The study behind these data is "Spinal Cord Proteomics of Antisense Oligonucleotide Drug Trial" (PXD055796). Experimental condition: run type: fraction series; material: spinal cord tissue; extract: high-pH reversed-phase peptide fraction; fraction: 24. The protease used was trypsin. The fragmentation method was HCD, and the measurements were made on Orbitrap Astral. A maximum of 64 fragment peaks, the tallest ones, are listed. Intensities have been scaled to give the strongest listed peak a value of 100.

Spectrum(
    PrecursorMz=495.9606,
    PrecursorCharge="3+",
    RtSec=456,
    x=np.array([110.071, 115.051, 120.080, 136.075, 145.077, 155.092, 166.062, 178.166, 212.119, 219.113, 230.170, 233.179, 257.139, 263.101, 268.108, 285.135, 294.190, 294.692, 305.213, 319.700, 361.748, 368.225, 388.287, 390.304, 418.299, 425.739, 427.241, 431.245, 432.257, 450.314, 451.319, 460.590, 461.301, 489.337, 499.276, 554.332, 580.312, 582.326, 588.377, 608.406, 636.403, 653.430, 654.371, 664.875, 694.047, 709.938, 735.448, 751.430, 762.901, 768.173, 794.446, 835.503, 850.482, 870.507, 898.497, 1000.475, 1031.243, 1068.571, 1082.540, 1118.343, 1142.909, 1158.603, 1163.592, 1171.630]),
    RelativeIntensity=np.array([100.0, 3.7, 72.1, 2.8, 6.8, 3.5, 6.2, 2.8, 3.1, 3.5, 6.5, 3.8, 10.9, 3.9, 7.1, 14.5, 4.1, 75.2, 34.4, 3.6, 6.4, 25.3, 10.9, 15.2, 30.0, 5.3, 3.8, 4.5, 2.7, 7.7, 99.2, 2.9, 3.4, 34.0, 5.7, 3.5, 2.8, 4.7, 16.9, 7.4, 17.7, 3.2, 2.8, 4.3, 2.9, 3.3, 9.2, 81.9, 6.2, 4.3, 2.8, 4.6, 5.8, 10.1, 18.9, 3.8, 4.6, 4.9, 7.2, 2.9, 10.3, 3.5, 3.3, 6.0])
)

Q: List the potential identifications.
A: [TMTpro]-IAFDFHK[TMTpro] (prob. 0.99)

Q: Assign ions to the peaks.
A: imm. H (110.07) | imm. F (120.08) | internal-AF (219.11) | internal-FH-CO (257.14) | internal-FD (263.10) | internal-FH (285.14) | y2(2+) (294.69) | whole tag (305.21) | y3(2+) (368.23) | a1 (390.30) | b1 (418.30) | y4(2+) (425.74) | y1 (451.32) | b2 (489.34) | y5(2+) (499.28) | y2 (588.38) | a3 (608.41) | b3 (636.40) | y3 (735.45) | b4 (751.43) | y4 (850.48) | a5 (870.51) | b5 (898.50) | y6 (1068.57)

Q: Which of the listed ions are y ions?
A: y1, y2, y3, y4, y5 and y6.